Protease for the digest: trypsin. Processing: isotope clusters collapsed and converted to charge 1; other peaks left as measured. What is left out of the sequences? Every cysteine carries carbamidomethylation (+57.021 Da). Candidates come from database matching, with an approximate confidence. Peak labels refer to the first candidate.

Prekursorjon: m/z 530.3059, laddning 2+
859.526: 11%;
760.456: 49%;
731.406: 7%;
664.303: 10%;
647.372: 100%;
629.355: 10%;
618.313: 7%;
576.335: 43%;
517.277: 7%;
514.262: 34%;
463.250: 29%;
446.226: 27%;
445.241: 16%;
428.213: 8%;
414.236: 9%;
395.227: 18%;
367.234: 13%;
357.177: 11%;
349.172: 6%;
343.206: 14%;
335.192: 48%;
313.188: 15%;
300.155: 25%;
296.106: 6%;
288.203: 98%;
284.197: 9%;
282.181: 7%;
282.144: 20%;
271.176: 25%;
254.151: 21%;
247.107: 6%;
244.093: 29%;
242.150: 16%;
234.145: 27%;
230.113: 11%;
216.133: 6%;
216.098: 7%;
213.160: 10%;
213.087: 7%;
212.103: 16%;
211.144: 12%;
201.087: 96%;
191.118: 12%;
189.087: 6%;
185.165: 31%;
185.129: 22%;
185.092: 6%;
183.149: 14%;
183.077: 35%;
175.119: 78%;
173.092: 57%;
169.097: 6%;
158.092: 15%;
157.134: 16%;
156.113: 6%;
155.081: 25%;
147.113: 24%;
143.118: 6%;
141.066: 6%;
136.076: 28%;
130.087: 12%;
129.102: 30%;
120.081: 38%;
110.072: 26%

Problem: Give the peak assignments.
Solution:
ion	m/z
y1-H2O+	129.102
y1-NH3+	130.087
y1+	147.113
internal-IA-CO	157.134
a2+	173.092
b2-H2O+	183.077
internal-IA	185.129
internal-VI-CO	185.165
internal-TS	189.087
b2+	201.087
internal-QT-H2O	212.103
internal-VI	213.160
y2-H2O+	216.133
internal-QT	230.113
y2+	234.145
internal-IQ	242.150
b3-H2O+	282.144
internal-AVI	284.197
b3+	300.155
internal-AIQ	313.188
y3+	335.192
b4-H2O+	395.227
internal-AIQT	414.236
y4-H2O+	445.241
y4-NH3+	446.226
y4+	463.250
y5+	576.335
y6-H2O+	629.355
y6+	647.372
y7+	760.456
y8+	859.526

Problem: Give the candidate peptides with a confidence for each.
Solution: EAVIAIQTSK (almost certain)